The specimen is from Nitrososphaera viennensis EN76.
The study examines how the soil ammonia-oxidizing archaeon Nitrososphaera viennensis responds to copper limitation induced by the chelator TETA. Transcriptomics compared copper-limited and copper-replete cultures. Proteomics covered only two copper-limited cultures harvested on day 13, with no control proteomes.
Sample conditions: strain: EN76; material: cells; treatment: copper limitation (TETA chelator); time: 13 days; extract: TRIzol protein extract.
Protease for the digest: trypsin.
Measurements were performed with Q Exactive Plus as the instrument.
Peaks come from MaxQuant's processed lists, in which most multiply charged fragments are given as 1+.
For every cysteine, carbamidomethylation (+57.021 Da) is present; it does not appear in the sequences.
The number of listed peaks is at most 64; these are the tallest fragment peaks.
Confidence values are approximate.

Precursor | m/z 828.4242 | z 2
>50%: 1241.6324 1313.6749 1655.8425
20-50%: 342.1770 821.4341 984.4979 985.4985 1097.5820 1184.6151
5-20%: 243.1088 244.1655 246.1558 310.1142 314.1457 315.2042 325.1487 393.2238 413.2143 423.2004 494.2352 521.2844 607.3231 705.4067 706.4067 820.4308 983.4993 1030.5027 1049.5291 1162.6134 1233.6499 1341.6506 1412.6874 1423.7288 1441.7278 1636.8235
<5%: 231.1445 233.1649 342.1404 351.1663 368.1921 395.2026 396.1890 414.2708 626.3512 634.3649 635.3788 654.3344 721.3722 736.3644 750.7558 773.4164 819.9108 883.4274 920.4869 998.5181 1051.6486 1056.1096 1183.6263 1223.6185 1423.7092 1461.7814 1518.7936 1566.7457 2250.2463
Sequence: HGDIAIEFFPDVAPK 0.99
Modified residues: none
Chemical formula: C78H114N18O22
Cleavages seen: 12 of 14
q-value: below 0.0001
Measured neutral mass: 1654.834 Da
Interpreted peaks:
m/z 244.1655: y2
m/z 310.1142: b3
m/z 315.2042: y3
m/z 395.2026: a4
m/z 414.2708: y4
m/z 423.2004: b4
m/z 494.2352: b5
m/z 607.3231: b6
m/z 626.3512: y6
m/z 736.3644: b7
m/z 773.4164: y7
m/z 819.9108: parent-NH3++
m/z 883.4274: b8
m/z 920.4869: y8
m/z 1030.5027: b9
m/z 1049.5291: y9
m/z 1162.6134: y10
m/z 1233.6499: y11
m/z 1341.6506: b12
m/z 1412.6874: b13
m/z 1461.7814: y13
m/z 1518.7936: y14
m/z 1655.8425: parent